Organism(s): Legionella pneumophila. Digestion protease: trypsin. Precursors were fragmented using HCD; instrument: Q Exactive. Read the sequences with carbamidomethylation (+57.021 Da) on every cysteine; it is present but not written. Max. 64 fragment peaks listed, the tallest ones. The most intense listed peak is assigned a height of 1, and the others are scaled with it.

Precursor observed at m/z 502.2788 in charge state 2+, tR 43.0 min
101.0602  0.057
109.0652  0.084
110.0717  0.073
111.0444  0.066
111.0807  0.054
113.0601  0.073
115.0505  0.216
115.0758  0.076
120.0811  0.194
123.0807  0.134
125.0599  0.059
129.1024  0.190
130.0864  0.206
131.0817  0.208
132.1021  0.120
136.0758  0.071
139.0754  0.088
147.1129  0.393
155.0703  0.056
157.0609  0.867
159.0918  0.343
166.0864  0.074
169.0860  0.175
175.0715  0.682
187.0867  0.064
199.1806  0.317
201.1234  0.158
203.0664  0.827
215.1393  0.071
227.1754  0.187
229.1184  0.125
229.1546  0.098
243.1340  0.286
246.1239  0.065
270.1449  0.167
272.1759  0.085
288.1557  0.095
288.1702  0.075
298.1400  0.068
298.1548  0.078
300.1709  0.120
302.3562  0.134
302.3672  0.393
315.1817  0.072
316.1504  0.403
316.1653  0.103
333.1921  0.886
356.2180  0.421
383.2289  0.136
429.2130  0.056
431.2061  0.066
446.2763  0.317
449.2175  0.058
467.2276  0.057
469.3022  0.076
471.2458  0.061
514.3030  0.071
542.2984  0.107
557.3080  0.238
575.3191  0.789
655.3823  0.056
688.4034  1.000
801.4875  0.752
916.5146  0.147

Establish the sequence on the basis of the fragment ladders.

The precursor is at m/z 502.2788, its charge is 2+, and its neutral mass is 1002.543 Da.

From a start of water plus a proton (19.018), the y ions read from the C-terminal end:
y1 147.1129: +128.0951 = K
y2 333.1921: +186.0792 = W
y3 446.2763: +113.0842 = L/I
y4 575.3191: +129.0428 = E
y5 688.4034: +113.0843 = L/I
y6 801.4875: +113.0841 = L/I
y7 916.5146: +115.0271 = D
Remaining mass between the last y ion and MH+: 87.04 = S

We read the b series from the N-terminus, starting from a proton (1.007):
b2 203.0664: +202.0591 = a mass that would fit A + M, or D + S
b3 316.1504: +113.0840 = L/I

Spectrum assigned to SDLLELWK (calc. 1002.539 Da). These steps cannot tell L from I.

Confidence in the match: high, 99%
Fragment assignments: y_1 (147.1129), y_2 (333.1921), y_3 (446.2763), y_4 (575.3191), y_5 (688.4034), y_6 (801.4875), y_7 (916.5146), b_2 (203.0664), b_3 (316.1504), y_1-H2O (129.1024), y_1-NH3 (130.0864), y_2-H2O (315.1817), y_2-NH3 (316.1653), y_4-H2O (557.3080), b_3-H2O (298.1400), a_2 (175.0715), a_3 (288.1557), int LL-CO (199.1806), int DL-CO (201.1234), int LE-CO (215.1393), int LL (227.1754), int DL (229.1184), int LE (243.1340), int LW-CO (272.1759), int LW (300.1709), int LLE (356.2180), int ELW (429.2130), int LLEL (469.3022), int DLLE (471.2458), int LELW (542.2984), immonium W (159.0918)